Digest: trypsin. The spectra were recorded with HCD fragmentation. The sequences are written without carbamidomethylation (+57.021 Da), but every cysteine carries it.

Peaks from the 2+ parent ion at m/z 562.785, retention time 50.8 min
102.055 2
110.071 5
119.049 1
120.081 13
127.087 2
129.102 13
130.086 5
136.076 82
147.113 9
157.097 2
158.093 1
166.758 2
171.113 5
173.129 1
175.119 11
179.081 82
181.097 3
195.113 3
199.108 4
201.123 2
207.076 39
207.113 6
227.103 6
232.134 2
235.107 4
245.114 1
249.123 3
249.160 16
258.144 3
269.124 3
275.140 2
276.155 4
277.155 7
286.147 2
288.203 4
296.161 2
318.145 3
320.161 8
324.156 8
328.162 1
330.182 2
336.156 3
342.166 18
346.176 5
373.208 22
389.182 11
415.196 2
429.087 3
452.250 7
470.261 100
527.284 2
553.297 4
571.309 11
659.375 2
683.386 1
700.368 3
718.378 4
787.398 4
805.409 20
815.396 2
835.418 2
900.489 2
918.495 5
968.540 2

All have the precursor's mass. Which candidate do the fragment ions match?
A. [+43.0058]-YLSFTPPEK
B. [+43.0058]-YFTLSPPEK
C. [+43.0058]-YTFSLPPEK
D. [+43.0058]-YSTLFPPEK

It's A: [+43.0058]-YLSFTPPEK.

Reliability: 0.99
Peaks accounted for:
immonium E	102.055
immonium F	120.081
y1-H2O	129.102
y1-NH3	130.086
immonium Y	136.076
y1	147.113
internal-TP-CO	171.113
internal-LS-CO	173.129
a1	179.081
internal-TP-H2O	181.097
internal-PP	195.113
internal-TP	199.108
internal-LS	201.123
b1	207.076
internal-SF-CO	207.113
internal-PE	227.103
internal-SF	235.107
internal-FT	249.123
y2-H2O	258.144
y2	276.155
y5-H2O++	277.155
internal-TPP	296.161
internal-SFT-H2O	318.145
b2	320.161
internal-PPE	324.156
internal-SFT	336.156
internal-FTP	346.176
y3	373.208
b3-H2O	389.182
y4-H2O	452.250
y4	470.261
y5-H2O	553.297
y5	571.309
y6-H2O	700.368
y6	718.378
y7-H2O	787.398
y7	805.409
y8-H2O	900.489
y8	918.495